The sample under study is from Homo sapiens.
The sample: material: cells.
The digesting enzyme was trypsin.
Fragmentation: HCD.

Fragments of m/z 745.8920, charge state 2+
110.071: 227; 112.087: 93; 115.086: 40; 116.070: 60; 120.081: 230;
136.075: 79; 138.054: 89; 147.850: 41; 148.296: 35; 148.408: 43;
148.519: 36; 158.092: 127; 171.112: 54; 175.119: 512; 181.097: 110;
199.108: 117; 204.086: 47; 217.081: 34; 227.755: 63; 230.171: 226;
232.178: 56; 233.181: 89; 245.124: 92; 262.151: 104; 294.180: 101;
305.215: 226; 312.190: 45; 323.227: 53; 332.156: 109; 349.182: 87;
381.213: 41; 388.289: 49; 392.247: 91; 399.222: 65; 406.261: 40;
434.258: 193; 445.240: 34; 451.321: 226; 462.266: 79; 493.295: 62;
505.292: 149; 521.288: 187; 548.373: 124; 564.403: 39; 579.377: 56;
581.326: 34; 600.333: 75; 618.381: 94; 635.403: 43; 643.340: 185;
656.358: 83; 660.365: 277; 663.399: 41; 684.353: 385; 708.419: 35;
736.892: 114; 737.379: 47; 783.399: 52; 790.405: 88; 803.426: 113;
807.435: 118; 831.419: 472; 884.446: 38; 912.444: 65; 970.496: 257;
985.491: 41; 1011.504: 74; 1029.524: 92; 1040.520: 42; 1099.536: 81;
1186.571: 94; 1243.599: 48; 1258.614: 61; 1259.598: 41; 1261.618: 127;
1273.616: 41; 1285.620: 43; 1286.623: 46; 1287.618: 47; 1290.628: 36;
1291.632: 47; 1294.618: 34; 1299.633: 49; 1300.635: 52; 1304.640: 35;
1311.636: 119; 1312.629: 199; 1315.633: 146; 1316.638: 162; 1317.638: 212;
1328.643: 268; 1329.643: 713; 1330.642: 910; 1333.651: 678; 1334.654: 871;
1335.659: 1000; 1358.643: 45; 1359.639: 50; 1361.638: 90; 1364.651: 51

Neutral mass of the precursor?
From (m/z − 1.00728) × 2 we get 1489.769 Da.

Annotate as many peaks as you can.
175.119 (y1+), 262.151 (y2+), 349.182 (y3+), 462.266 (y4+), 660.365 (y6+), 807.435 (y7+), 970.496 (y8+), 1099.536 (y9+), 392.247 (b1+), 521.288 (b2+), 684.353 (b3+), 831.419 (b4+), 1029.524 (b6+), 158.092 (y1-NH3+), 245.124 (y2-NH3+), 332.156 (y3-NH3+), 445.240 (y4-NH3+), 643.340 (y6-NH3+), 790.405 (y7-NH3+), 1011.504 (b6-H2O+), 493.295 (a2+), 656.358 (a3+), 803.426 (a4+), 736.892 (precursor-H2O++), 737.379 (precursor-NH3++), 294.180 (internal-PTL-H2O), 312.190 (internal-PTL), 399.222 (internal-PTLS), 112.087 (immonium R-NH3), 120.081 (immonium F), 136.075 (immonium Y), 305.215 (tag ion)

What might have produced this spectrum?
[TMTpro]-SEYFPTLSSR
Conf.: 0.99

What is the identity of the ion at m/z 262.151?
The ion y2+ gives the peak at m/z 262.151; it corresponds to the last 2 residues (SR), charge 1+.